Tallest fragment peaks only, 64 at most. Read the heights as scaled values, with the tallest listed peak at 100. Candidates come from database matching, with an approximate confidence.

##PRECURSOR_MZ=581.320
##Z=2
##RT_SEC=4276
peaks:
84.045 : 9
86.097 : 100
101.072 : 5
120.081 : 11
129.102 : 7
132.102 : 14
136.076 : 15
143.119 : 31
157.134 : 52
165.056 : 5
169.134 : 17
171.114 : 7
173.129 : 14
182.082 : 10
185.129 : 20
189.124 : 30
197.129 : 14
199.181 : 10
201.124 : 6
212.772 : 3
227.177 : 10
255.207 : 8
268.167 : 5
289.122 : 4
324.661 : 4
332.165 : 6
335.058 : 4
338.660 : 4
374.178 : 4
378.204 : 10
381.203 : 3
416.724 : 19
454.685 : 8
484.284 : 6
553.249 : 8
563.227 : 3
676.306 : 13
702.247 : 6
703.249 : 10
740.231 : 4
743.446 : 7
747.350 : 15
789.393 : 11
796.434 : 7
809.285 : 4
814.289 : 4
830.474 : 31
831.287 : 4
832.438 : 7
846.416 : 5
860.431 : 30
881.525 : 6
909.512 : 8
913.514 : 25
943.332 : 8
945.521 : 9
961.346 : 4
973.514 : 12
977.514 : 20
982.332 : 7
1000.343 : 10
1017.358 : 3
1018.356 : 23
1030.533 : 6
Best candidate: AIM(+15.99)SGRDLIGI (99%)
Monoisotopic mass: 1160.6223 Da
Share of listed intensity explained: 55%
Organism: Homo sapiens
Observed mass: 1160.625 Da
Order taken from the database: A1-I2, G5-D7
Assigned peaks: y1 132.102, y2 189.124, y7 743.446, y8 830.474, y9 977.514, b2 185.129, b3 332.165, b7 747.350, b7 2+ 374.178, b8 860.431, b9 973.514, b10 1030.533, y2-H2O 171.114, y9-CH4SO 913.514, b3-CH4SO 268.167, b8-CH4SO 796.434, b9-CH4SO 909.512, a2 157.134, a8 832.438, a9 945.521, internal LI-CO 199.181, internal LI 227.177, immonium L/I 86.097

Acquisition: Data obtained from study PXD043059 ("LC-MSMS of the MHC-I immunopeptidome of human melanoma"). This sample is of Homo sapiens origin. Sample conditions: extract: MHC class I immunoprecipitated peptides. Proteolytic digestion was not part of the sample preparation. Analysis was carried out on orbitrap.